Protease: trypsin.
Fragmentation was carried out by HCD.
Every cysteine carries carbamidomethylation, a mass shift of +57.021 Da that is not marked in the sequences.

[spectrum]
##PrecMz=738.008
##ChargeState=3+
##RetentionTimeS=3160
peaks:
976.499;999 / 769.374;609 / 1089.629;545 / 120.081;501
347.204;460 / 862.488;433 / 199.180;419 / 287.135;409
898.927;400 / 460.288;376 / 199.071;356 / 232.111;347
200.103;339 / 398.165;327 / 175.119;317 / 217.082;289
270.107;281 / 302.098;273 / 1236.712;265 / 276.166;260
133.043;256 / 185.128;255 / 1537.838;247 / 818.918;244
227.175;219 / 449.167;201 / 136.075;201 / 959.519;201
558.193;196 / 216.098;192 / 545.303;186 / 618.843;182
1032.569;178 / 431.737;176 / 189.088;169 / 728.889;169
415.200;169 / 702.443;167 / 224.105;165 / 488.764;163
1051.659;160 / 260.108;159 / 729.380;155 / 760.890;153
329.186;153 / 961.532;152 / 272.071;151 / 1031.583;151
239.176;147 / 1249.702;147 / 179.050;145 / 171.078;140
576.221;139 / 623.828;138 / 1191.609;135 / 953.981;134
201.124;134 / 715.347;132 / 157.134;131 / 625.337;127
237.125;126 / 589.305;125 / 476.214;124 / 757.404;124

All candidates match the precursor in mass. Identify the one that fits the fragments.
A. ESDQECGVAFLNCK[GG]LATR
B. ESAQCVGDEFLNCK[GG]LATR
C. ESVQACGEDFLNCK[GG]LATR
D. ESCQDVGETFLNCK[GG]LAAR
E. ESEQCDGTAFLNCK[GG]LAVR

B, ESAQCVGDEFLNCK[GG]LATR.

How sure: 99%
Matched peaks:
175.119	y1
276.166	y2
347.204	y3
460.288	y4
702.443	y5
862.488	y6
431.737	y6 2+
976.499	y7
488.764	y7 2+
1089.629	y8
545.303	y8 2+
618.843	y9 2+
769.374	y12 2+
818.918	y13 2+
898.927	y14 2+
217.082	b2
576.221	b5
329.186	y3-H2O
760.890	y12-NH3 2+
953.981	y15-H2O 2+
199.071	b2-H2O
270.107	b3-H2O
398.165	b4-H2O
558.193	b5-H2O
189.088	a2
157.134	internal LA-CO
185.128	internal LA
200.103	internal AQ
232.111	internal CV-CO
260.108	internal CV
287.135	internal SAQ
302.098	internal GDE
449.167	internal GDEF
120.081	immonium F
133.043	immonium C(cam)